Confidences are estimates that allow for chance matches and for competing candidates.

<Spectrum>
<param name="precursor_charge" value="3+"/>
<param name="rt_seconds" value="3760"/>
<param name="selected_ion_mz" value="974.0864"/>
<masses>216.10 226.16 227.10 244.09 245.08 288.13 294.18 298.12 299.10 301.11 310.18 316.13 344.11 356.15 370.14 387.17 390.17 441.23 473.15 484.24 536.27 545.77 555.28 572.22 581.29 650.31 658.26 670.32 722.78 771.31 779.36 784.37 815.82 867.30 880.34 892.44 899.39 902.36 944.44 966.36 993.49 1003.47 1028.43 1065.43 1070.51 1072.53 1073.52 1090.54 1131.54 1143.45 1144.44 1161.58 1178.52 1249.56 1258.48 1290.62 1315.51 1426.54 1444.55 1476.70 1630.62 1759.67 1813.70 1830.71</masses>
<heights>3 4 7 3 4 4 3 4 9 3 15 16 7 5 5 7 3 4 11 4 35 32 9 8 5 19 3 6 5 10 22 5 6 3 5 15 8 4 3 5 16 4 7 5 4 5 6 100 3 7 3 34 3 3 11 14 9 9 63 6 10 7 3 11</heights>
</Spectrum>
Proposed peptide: KPEEWNDEDDGEWEAPTIENPEYK [almost certain]
Modified residues: none; Cleavages seen: 19 of 23; Protein match: Calreticulin (CRT, P83003); Organism: Entamoeba histolytica; Neutral mass: 2919.237 Da
Peak labels: 226.16 b2; 227.10 PE internal; 244.09 EN internal; 245.08 DE internal; 288.13 EW-CO internal; 298.12 EW-H2O internal; 310.18 y2; 316.13 EW internal; 356.15 PEE internal; 387.17 WEA internal; 390.17 PEY internal; 441.23 PTIE internal; 484.24 b4; 536.27 y4; 545.77 y9 2+; 555.28 PTIEN internal; 581.29 y10 2+; 650.31 y5; 658.26 b11 2+; 670.32 b5; 722.78 b12 2+; 779.36 y6; 784.37 b6; 815.82 b13 2+; 880.34 b14 2+; 892.44 y7; 899.39 b7; 993.49 y8; 1028.43 b8; 1072.53 y9-H2O; 1073.52 y9-NH3; 1090.54 y9; 1143.45 b9; 1161.58 y10; 1258.48 b10; 1290.62 y11; 1315.51 b11; 1426.54 b12-H2O; 1444.55 b12; 1476.70 y12; 1630.62 b13; 1759.67 b14; 1830.71 b15

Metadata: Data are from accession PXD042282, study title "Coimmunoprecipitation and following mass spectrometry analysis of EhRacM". The sample analysed here came from Entamoeba histolytica HM-1:IMSS. The sample: strain: HM-1:IMSS; material: trophozoites; genotype: HA-EhRacM overexpression; treatment: DSP crosslinking; medium: BIS medium; extract: anti-HA co-immunoprecipitation eluate. Digestion of the proteins employed trypsin. Measured on Orbitrap Fusion Lumos.